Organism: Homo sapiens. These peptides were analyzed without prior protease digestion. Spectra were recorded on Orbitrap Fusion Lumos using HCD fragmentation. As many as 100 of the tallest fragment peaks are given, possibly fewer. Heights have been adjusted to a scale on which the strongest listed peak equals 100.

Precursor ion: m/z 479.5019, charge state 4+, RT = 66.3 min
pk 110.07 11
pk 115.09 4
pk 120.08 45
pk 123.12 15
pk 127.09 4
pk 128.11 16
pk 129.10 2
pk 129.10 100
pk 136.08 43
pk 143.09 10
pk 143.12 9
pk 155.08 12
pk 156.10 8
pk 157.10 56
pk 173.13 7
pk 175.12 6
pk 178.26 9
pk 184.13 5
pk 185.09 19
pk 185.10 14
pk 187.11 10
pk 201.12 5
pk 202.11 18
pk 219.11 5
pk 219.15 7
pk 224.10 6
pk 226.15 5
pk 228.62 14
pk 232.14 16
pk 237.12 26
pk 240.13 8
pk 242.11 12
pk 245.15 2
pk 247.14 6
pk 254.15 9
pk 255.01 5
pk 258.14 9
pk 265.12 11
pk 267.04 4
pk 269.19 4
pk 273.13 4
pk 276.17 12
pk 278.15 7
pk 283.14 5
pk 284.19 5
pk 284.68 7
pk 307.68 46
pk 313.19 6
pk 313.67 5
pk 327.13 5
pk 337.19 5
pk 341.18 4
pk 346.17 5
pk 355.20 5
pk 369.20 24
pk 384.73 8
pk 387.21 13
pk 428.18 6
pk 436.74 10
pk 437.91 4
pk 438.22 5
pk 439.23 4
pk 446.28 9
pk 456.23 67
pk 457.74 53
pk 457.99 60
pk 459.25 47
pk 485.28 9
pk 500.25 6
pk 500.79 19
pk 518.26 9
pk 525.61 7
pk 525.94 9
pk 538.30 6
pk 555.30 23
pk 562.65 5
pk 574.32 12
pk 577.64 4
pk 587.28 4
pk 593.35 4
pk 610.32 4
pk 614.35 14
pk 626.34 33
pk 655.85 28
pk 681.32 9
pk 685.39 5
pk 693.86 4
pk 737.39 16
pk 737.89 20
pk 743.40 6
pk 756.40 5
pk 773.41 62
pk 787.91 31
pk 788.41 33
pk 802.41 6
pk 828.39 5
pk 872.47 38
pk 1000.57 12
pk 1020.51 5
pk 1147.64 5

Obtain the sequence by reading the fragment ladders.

The precursor sits at m/z 479.5019 with charge 4+, so the neutral mass is 1913.978 Da.

y series, C-terminal end first, starting from the mass of water plus a proton (19.018):
y1 175.12: +156.10 = R
y2 232.14: +57.02 = G
y3 369.20: +137.06 = H
y4 456.23: +87.03 = S
y5 555.30: +99.07 = V
y6 626.34: +71.04 = A
y7 773.41: +147.07 = F
y8 872.47: +99.06 = V
y9 1000.57: +128.10 = K
y10 1147.64: +147.07 = F
Mass difference, last y ion to MH+: 767.35 = a gap that this step does not resolve

We read the b series from the N-terminus, starting from a proton (1.007):
b2 185.09: +184.08 = possibly P + S (order not shown)
b3 242.11: +57.02 = G
b4 341.18: +99.07 = V

b 341.18 plus y 1147.64 differs from the neutral mass plus two protons by 427.17 = a gap that this step does not resolve

Result: [184.08]GV[427.17]FKVFAVSHGR, incomplete where a mass is shown.

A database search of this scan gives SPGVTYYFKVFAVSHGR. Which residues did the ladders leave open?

184.08: SP, 184.085 by calculation
427.17: TYY, 427.174 by calculation
Its calculated mass is 1913.979 Da, and the precursor gives 1913.978.

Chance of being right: 99%
Peaks accounted for:
immonium H	110.07
immonium F	120.08
int(PG-28)	127.09
immonium Y	136.08
int(PG)	155.08
a2	157.10
int(VT-28)	173.13
y1	175.12
b2	185.09
y3^2	185.10
int(VS)	187.11
int(VT)	201.12
int(FA)	219.11
int(VF-28)	219.15
b3-18	224.10
y4^2	228.62
y2	232.14
int(TY-28)	237.12
int(GVT-18)	240.13
b3	242.11
int(VF)	247.14
int(PGV)	254.15
int(GVT)	258.14
int(TY)	265.12
int(FK)	276.17
y5^2	278.15
a4	313.19
y6^2	313.67
int(YY)	327.13
b4	341.18
int(PGVT)	355.20
y3	369.20
y7^2	387.21
int(TYY)	428.18
y8^2	436.74
y4-18	438.22
int(YFK)	439.23
int(KVFA)	446.28
y4	456.23
y16^4	457.74
y16^4 iso1	457.99
y9^2	500.79
int(PGVTY)	518.26
y13^3	525.61
y13^3 iso1	525.94
int(YFKV)	538.30
y5	555.30
y10^2	574.32
y15^3	577.64
b6-18	587.28
y6	626.34
y11^2	655.85
int(PGVTYY)	681.32
y12^2	737.39
y12^2 iso1	737.89
y7	773.41
y13^2	787.91
y13^2 iso1	788.41
y8	872.47
y9	1000.57
y10	1147.64